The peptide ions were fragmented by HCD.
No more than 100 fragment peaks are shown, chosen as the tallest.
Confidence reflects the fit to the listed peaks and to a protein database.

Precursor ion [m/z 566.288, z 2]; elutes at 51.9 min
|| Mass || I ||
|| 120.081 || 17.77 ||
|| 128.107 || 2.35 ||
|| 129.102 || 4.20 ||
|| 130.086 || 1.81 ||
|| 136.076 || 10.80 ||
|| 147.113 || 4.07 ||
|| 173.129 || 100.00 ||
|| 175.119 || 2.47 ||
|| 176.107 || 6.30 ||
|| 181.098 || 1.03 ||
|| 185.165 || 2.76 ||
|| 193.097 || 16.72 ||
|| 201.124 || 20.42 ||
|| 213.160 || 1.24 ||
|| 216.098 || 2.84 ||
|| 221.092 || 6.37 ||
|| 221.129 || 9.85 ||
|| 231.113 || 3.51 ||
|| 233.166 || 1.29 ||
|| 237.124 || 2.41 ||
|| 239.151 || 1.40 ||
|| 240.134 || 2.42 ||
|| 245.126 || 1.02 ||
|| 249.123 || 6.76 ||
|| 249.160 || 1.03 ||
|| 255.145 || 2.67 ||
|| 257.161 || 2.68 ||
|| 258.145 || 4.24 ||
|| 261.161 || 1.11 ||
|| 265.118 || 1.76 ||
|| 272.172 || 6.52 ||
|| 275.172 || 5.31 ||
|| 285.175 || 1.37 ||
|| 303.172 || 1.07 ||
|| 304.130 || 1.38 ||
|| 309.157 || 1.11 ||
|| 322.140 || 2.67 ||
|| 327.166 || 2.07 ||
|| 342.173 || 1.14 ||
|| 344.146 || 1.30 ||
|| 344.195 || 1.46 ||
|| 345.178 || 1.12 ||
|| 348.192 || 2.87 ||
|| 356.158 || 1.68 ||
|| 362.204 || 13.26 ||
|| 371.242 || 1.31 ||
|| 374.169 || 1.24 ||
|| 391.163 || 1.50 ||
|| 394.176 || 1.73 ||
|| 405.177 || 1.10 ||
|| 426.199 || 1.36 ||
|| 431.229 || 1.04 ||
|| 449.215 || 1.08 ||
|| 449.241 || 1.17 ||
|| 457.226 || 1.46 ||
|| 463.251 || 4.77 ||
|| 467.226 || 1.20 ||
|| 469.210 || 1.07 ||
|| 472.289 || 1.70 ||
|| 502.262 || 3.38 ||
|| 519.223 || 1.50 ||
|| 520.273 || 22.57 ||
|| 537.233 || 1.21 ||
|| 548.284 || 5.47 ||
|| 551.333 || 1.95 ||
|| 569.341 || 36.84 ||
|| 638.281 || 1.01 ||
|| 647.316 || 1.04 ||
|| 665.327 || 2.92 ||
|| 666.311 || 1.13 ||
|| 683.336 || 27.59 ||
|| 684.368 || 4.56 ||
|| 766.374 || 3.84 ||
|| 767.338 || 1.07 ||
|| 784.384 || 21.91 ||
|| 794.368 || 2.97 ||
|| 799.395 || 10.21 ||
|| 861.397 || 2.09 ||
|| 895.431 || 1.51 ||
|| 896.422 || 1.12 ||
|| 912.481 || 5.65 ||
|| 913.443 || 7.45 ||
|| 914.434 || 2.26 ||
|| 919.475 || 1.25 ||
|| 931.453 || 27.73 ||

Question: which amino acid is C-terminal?
Residue: lysine (K).

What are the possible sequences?
SIFTYGTSQK
Confidence: 0.99

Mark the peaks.
a2 173.129; y8 931.453; y6 683.336; y5 520.273; y7 784.384; b2 201.124; Imm-F 120.081; YG-28 internal 193.097; y3 362.204; Imm-Y 136.076; FT-28 internal 221.129; y8-18 913.443; FT internal 249.123; YG internal 221.092; y2 275.172; y4 463.251; y2-17 258.145; y1-18 129.102; y1 147.113; y7-18 766.374; FT-18 internal 231.113; y5-18 502.262; y6-18 665.327; b3 348.192; SQ internal 216.098; y2-18 257.161; TYG internal 322.140; TY-28 internal 237.124; y8-17 914.434; y1-17 130.086; TY internal 265.118; y3-18 344.195; y8-18^2+ 457.226; TYG-18 internal 304.130; IF-28 internal 233.166; GTSQ internal 374.169; b4 449.241; y6^2+ 342.173; y6-17 666.311; y3-17 345.178; IF internal 261.161; FTYG internal 469.210; b4-18 431.229

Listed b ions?
b2, b3 and b4.

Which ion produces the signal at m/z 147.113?
m/z 147.113 represents y1, namely the last residue (K), charge 1+.

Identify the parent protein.
S-adenosylmethionine synthase isoform type-1 (MAT1A, Q00266), residues 331 to 340.

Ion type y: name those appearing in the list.
y1, y2, y3, y4, y5, y6, y7 and y8.